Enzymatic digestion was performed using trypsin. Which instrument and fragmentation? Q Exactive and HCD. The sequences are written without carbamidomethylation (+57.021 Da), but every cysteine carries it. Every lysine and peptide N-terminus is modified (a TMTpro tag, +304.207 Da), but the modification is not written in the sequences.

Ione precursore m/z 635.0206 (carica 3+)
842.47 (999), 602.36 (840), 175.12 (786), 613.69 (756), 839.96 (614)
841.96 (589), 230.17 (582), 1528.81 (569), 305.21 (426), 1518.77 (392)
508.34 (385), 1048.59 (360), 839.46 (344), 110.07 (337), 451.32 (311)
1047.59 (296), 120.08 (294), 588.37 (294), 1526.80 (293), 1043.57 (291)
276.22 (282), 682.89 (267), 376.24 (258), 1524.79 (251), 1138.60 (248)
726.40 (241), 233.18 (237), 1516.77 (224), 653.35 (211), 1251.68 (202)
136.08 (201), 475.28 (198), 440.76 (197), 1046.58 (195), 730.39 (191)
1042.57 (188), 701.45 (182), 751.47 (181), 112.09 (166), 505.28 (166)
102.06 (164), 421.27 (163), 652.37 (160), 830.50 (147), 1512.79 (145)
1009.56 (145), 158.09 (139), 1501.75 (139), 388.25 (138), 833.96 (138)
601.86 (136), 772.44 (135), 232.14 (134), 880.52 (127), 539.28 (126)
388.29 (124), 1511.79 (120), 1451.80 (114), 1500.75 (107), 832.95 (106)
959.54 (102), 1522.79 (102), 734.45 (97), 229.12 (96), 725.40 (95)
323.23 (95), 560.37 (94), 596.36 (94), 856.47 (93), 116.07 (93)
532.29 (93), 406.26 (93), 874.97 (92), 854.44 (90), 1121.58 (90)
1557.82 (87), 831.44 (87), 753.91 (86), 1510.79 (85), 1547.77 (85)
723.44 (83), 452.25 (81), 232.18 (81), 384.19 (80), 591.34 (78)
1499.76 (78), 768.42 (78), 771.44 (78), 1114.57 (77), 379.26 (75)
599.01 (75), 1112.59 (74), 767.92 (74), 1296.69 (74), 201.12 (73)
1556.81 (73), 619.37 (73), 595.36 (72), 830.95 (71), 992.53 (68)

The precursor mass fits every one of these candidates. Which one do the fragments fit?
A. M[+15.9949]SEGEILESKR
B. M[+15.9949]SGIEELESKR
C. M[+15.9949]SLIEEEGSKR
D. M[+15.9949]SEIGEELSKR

Choice C, M[+15.9949]SLIEEEGSKR. Matched fragment ions of the b and y series: 6 for A, 6 for B, 15 for C and 6 for D.

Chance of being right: 0.99
Peak assignments: 102.06 -> imm(E), 112.09 -> imm(R-NH3), 158.09 -> y1-NH3+, 175.12 -> y1+, 305.21 -> cleaved tag, 376.24 -> y4++, 440.76 -> y5++, 452.25 -> b1+, 475.28 -> b2-CH4SO+, 505.28 -> y6++, 539.28 -> b2+, 588.37 -> b3-CH4SO+, 613.69 -> precursor-CH4SO+++, 652.37 -> b3+, 682.89 -> y9++, 701.45 -> b4-CH4SO+, 726.40 -> y10++, 734.45 -> y4-NH3+, 751.47 -> y4+, 830.50 -> b5-CH4SO+, 880.52 -> y5+, 959.54 -> b6-CH4SO+, 992.53 -> y6-NH3+, 1009.56 -> y6+, 1121.58 -> y7-NH3+, 1138.60 -> y7+, 1251.68 -> y8+, 1451.80 -> y10+